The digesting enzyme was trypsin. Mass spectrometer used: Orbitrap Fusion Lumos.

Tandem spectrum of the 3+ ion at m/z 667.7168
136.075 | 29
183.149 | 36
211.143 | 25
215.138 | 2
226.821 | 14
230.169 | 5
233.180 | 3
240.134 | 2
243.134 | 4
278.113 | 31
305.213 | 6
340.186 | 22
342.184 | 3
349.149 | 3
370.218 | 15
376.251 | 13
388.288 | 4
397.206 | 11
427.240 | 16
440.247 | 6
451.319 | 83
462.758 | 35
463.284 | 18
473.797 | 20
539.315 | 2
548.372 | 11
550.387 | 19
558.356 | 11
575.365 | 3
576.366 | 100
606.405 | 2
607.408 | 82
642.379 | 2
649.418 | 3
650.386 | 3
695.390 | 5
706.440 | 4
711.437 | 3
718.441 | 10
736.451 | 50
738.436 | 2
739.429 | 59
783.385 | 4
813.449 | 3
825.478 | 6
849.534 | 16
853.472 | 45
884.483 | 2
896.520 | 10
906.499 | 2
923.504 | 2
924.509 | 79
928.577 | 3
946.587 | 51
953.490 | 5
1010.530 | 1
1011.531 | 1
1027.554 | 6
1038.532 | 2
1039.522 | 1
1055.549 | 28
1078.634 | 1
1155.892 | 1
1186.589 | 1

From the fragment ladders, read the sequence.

The precursor has m/z 667.7168 and charge 3+, which gives a neutral mass of 2000.129 Da.

y fragments, read from the C-terminus, starting with one water and one proton (19.018):
y1 451.319: +432.301 = K(+304.21)
y2 550.387: +99.068 = V
y3 607.408: +57.021 = G
y4 736.451: +129.043 = E
y5 849.534: +113.083 = L/I
y6 946.587: +97.053 = P
From the end of the y ladder to the whole peptide (MH+): 1054.55 = an unresolved gap

b ladder, starting at 1.007 for a proton, read from the N-terminus:
b1 376.251: +375.244 = A with the terminal +304.21
b2 463.284: +87.033 = S
b3 576.366: +113.082 = L/I
b4 739.429: +163.063 = Y
b5 853.472: +114.043 = N
b6 924.509: +71.037 = A
b7 1055.549: +131.040 = M

The matched peptide reads (tmtpro)-ASIYNAMPLEGVK(tmtpro) and has a calculated mass of 2000.126 Da. The steps do not tell L from I, so the letters chosen there are not shown by the ladders.

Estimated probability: 0.99
Assignments: 136.075 is immonium Y; 183.149 is int PL-CO; 211.143 is int PL; 215.138 is int LE-CO; 243.134 is int LE; 278.113 is int YN; 305.213 is tag ion; 340.186 is int PLE; 342.184 is int MPL; 349.149 is int YNA; 376.251 is b1; 397.206 is int PLEG; 451.319 is y1; 463.284 is b2; 473.797 is y6²⁺; 539.315 is y7²⁺; 548.372 is a3; 550.387 is y2; 558.356 is b3-H2O; 576.366 is b3; 607.408 is y3; 711.437 is a4; 718.441 is y4-H2O; 736.451 is y4; 739.429 is b4; 813.449 is y12²⁺; 825.478 is a5; 849.534 is y5; 853.472 is b5; 896.520 is a6; 906.499 is b6-H2O; 924.509 is b6; 928.577 is y6-H2O; 946.587 is y6; 1027.554 is a7; 1038.532 is b7-NH3; 1055.549 is b7